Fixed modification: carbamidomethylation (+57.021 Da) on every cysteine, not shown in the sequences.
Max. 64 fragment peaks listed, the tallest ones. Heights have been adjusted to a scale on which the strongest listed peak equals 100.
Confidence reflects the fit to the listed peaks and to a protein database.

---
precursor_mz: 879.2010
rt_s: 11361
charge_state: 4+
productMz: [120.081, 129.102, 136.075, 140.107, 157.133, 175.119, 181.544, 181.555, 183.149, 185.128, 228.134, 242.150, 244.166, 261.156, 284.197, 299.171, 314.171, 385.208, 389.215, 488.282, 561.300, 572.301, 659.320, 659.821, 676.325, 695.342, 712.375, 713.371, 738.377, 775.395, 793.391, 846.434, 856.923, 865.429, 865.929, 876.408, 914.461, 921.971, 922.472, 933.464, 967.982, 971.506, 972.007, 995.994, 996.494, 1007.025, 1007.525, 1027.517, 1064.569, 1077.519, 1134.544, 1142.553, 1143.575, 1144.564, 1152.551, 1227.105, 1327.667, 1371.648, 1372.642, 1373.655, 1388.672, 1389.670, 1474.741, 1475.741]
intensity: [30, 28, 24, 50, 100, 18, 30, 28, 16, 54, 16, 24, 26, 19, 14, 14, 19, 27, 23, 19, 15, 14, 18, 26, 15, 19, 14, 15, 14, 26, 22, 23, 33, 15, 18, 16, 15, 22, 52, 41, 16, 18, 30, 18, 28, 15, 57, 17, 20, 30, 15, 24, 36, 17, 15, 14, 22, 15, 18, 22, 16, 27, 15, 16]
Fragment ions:
mz,ion
261.156,y2
389.215,y3
488.282,y4
712.375,y6
1027.517,y9
1142.553,y10
865.429,y14 2+
921.971,y15 2+
971.506,y16 2+
1007.025,y17 2+
185.128,b2
314.171,b3
385.208,b4
659.320,b12 2+
1388.672,b13
129.102,y1-H2O
695.342,y6-NH3
922.472,y8-H2O
856.923,y14-NH3 2+
1371.648,b13-NH3
157.133,a2
242.150,internal GAL
284.197,internal LAV
120.081,immonium F
659.821,b12 2+ iso1
865.929,y14 2+ iso1
972.007,y16 2+ iso1
1372.642,b13-NH3 iso1
1373.655,b13-NH3 iso2
1389.670,b13 iso1
Best match: AIEALKEFNEDGALAVLQQFK[Propionyl]DSDLSHVQNK (fair, 75%)
Measured neutral mass: 3512.775 Da

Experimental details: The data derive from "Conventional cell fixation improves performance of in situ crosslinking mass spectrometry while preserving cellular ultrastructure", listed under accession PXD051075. Species listed for the study: Escherichia coli and Homo sapiens. Experimental condition: strain: A549; material: cells; treatment: 4% formaldehyde fixation; dose: 1 mM labeling reagent; time: 30 min labeling; medium: Ham's F-12K with 10% FBS. Proteins were proteolysed with trypsin. Spectra were recorded on Orbitrap Eclipse using HCD fragmentation.